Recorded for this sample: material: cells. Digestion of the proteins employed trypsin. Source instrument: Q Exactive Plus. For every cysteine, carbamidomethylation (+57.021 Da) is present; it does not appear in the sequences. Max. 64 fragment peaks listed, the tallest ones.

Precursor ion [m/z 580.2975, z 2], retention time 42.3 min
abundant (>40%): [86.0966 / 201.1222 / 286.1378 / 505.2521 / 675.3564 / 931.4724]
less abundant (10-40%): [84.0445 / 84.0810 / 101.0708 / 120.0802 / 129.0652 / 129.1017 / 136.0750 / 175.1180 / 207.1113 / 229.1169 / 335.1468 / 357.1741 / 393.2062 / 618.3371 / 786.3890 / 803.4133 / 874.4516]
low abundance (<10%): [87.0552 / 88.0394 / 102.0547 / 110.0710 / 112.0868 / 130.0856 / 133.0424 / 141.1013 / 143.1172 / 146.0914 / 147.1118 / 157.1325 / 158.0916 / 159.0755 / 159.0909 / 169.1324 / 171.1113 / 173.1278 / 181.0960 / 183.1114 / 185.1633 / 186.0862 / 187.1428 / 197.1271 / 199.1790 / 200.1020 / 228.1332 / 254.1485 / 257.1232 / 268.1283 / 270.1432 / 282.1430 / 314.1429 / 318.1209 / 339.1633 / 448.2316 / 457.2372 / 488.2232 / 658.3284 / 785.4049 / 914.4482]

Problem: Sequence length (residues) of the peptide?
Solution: Residue count: 11.

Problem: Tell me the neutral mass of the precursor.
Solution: 1158.580 Da = 2 × (m/z − 1.00728).

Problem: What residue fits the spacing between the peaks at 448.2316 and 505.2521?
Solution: They sit 57.0205 apart, and that matches glycine (G) (residue mass 57.0215).

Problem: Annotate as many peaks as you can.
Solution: 201.1222 is a2; 675.3564 is y6; 86.0966 is imm(L/I); 505.2521 is y4; 286.1378 is b3; 931.4724 is y9; 229.1169 is b2; 803.4133 is y7; 101.0708 is imm(Q); 175.1180 is y1; 786.3890 is y7-NH3; 129.0652 is int(GA); 618.3371 is y5; 357.1741 is b4; 335.1468 is y2; 874.4516 is y8; 84.0445 is imm(Q-NH3); 318.1209 is y2-NH3; 143.1172 is int(LG-CO); 257.1232 is int(GAQ); 88.0394 is a1; 339.1633 is b4-H2O; 171.1113 is int(LG); 914.4482 is y9-NH3; 448.2316 is y3; 200.1020 is int(AQ); 314.1429 is int(GAQG); 158.0916 is y1-NH3; 658.3284 is y6-NH3; 186.0862 is int(QG); 488.2232 is y4-NH3; 112.0868 is imm(R-NH3); 268.1283 is b3-H2O; 228.1332 is int(GIG); 133.0424 is imm(C(cam))

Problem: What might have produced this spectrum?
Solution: DLGAQGIGLCR
Match confidence: very strong

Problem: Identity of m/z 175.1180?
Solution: m/z 175.1180 is y1: the last residue (R), charge 1+.

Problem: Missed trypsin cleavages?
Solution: No.

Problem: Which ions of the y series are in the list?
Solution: y1, y2, y3, y4, y5, y6, y7, y8 and y9.